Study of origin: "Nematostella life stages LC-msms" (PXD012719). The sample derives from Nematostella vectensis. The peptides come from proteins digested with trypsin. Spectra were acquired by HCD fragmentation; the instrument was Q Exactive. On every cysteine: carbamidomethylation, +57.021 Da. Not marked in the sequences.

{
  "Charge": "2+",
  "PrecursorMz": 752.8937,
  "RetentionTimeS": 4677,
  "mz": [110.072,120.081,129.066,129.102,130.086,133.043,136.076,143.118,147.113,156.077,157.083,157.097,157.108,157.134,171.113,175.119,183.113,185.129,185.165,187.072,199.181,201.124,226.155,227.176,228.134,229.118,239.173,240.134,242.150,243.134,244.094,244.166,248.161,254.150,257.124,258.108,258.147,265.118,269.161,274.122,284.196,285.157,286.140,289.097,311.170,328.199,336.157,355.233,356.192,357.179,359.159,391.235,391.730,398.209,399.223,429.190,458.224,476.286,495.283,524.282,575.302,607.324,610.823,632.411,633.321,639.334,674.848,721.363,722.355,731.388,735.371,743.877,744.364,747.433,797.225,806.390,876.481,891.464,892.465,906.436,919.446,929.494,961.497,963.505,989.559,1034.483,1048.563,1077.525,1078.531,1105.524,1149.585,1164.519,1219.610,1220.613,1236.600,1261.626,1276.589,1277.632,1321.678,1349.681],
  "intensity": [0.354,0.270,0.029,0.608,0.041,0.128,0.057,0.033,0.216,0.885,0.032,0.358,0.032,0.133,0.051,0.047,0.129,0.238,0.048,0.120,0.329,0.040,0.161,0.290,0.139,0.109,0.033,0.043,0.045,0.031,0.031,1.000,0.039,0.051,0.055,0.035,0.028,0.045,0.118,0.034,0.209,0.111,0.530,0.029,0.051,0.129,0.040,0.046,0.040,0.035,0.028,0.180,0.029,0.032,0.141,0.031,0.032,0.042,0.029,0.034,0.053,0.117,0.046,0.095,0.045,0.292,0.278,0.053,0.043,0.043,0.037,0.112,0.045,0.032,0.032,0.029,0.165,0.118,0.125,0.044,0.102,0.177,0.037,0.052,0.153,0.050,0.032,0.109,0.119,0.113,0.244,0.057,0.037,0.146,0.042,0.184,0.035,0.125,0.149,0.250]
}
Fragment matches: 147.113 y1; 244.166 y2; 391.235 y3; 632.411 y5; 747.433 y6; 876.481 y7; 989.559 y8; 495.283 y8++; 1149.585 y9; 575.302 y9++; 1220.613 y10; 610.823 y10++; 1277.632 y11; 639.334 y11++; 674.848 y12++; 157.097 b2; 228.134 b3; 285.157 b4; 356.192 b5; 1261.626 b12; 130.086 y1-NH3; 226.155 y2-H2O; 129.102 a2; 328.199 a5; 743.877 parent-H2O++; 129.066 internal-AG; 143.118 internal-VA-CO; 171.113 internal-VA; 243.134 internal-LE; 274.122 internal-CL; 289.097 internal-GAC; 120.081 imm(F); 133.043 imm(C(cam))
Match: GVAGACLEDKLFPK
Probability correct: 0.99
Competing matches: -
Calculated mass: 1503.7756 Da
Share of listed intensity explained: 45%
Protein's organism: Nematostella vectensis
Observed mass: 1503.773 Da